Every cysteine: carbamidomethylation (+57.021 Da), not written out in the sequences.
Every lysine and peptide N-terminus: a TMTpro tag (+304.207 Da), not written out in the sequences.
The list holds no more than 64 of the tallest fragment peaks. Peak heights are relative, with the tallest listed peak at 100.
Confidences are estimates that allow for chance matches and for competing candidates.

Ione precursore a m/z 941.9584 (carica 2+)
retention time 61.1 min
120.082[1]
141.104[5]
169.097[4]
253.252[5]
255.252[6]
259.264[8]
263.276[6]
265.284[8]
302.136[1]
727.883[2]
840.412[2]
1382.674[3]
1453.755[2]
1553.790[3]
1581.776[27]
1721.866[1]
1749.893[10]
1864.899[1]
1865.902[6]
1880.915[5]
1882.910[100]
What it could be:
- TRPESSEGFSAQPAD, probability 60%
- none of these, probability 40%
Measured neutral mass: 1881.902 Da
Fragment ions:
imm F	120.08
y3+	302.14
b10+	1382.67
a12+	1553.79
b12+	1581.78
b14+	1749.89
parent+	1882.91

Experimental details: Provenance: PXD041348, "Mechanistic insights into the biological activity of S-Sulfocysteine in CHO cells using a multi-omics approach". The sample originates from Cricetulus griseus. The sample: run type: fraction series; strain: CHO-K1 GS; material: cells; extract: tryptic peptides, high pH reversed-phase fraction; fraction: fraction 1. Protease for the digest: trypsin. The instrument used was timsTOF Pro.